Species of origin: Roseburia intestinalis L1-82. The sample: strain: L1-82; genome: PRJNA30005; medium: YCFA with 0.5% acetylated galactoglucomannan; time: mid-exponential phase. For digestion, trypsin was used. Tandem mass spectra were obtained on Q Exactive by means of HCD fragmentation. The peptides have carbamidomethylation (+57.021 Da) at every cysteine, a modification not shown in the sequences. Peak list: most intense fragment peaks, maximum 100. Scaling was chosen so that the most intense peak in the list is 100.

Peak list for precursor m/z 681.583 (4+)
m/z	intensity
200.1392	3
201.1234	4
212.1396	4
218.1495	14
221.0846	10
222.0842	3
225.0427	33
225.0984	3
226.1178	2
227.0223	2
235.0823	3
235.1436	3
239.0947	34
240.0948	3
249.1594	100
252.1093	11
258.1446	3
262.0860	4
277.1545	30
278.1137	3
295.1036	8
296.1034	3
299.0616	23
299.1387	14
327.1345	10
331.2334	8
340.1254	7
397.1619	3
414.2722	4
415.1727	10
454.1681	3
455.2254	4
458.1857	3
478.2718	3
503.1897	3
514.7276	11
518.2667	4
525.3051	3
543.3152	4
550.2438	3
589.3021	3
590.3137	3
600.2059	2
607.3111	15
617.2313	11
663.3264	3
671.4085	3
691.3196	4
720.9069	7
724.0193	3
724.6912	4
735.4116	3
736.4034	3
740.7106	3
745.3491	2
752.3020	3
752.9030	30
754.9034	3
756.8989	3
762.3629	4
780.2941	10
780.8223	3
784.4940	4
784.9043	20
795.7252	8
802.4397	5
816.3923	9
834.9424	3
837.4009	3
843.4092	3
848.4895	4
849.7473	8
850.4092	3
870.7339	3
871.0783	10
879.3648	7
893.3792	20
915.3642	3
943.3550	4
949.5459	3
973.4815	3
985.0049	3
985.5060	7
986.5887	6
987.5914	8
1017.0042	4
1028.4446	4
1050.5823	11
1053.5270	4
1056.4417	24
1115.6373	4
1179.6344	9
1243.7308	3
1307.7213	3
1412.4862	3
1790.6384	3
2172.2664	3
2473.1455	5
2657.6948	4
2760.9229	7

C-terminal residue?
Lysine (K).

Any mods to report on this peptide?
Yes, this peptide has oxidation on M12 and oxidation on M20.

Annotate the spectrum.
218.15 is y2+ +AK, 331.23 is y3+ +L, 478.27 is y4+ +M[Oxidation], 607.31 is y5+ +E, 735.41 is y6+ +K, 848.49 is y7+ +L, 949.55 is y8+ +T, 1050.58 is y9+ +T, 1179.63 is y10+ +E, 590.31 is y10++, 1307.72 is y11+ +K, 784.90 is y14++ +GGM[Oxidation], 973.48 is y17++ +DYV, 1017.00 is y18++ +S, 724.02 is y19+++ +H, 816.39 is y21+++ +YN, 870.73 is y22+++ +Y, 277.15 is b2+ +IY, 691.32 is b5+ +YNH, 893.38 is b7+ +SD, 1056.44 is b8+ +Y, 200.14 is y2-H2O+, 201.12 is y2-NH3+, 414.27 is y4-CH4SO+, 543.32 is y5-CH4SO+, 589.30 is y5-H2O+, 671.41 is y6-CH4SO+, 784.49 is y7-CH4SO+, 986.59 is y9-CH4SO+, 1115.64 is y10-CH4SO+, 1243.73 is y11-CH4SO+, 752.90 is y14-CH4SO++, 985.00 is y18-CH4SO++, 249.16 is a2+, 663.33 is a5+, 1028.44 is a8+, 225.10 is int. HS, 252.11 is int. NH, 258.14 is int. KE, 262.09 is int. GGM[Oxidation], 278.11 is int. YN, 299.14 is int. YY-CO, 327.13 is int. YY, 340.13 is int. HSD, 415.17 is int. YNH, 454.17 is int. NHSD, 503.19 is int. HSDY, 518.27 is int. LKEM[Oxidation], 985.51 is y18-CH4SO++ M+1

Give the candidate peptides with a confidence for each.
IYYNHSDYVGGM[Oxidation]KETTLKEM[Oxidation]LAK, probability 99%

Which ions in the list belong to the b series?
b2, b5, b7 and b8.

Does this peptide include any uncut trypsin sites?
Missed cleavages: 2; C-terminal to K13 and K18.

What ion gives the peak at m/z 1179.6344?
m/z 1179.6344: y10+, the last 10 residues (ETTLKEMLAK), charge 1+.